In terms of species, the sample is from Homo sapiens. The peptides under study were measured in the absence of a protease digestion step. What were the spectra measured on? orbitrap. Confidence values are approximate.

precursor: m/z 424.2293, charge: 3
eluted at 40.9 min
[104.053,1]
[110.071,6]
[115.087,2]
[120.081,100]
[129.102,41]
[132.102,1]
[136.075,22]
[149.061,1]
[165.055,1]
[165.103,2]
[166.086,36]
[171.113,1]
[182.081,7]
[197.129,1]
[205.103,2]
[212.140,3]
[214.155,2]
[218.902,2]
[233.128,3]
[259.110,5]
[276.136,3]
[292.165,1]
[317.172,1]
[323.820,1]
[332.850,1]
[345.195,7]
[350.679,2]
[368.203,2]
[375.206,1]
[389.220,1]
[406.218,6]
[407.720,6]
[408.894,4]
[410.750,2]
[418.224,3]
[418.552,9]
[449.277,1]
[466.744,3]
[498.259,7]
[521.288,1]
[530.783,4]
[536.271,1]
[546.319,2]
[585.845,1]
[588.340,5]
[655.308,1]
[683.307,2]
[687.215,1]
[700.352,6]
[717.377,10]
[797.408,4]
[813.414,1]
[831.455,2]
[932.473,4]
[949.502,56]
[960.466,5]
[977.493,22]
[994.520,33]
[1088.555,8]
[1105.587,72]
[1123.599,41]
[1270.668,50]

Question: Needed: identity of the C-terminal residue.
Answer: Phenylalanine, i.e. F.

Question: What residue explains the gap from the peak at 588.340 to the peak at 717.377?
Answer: Taking the difference yields 129.037, in agreement with glutamate (E), residue mass 129.043.

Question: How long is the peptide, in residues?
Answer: The peptide has 9 residues.

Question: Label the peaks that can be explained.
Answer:
| m/z | ion |
|---|---|
| 120.081 | F immonium |
| 136.075 | Y immonium |
| 166.086 | y1 |
| 259.110 | b2-NH3 |
| 276.136 | b2 |
| 292.165 | int YK |
| 350.679 | b5-NH3 2+ |
| 375.206 | y8 3+ |
| 389.220 | int PYK |
| 407.720 | b6 2+ |
| 418.224 | precursor-H2O 3+ |
| 418.552 | precursor-NH3 3+ |
| 588.340 | b4 |
| 700.352 | b5-NH3 |
| 717.377 | b5 |
| 797.408 | b6-NH3 |
| 949.502 | a7 |
| 960.466 | b7-NH3 |
| 977.493 | b7 |
| 1088.555 | b8-NH3 |
| 1105.587 | b8 |
| 1123.599 | y8 |
| 1270.668 | precursor |

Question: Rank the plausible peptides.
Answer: FQRREPYKF (confidence 99%)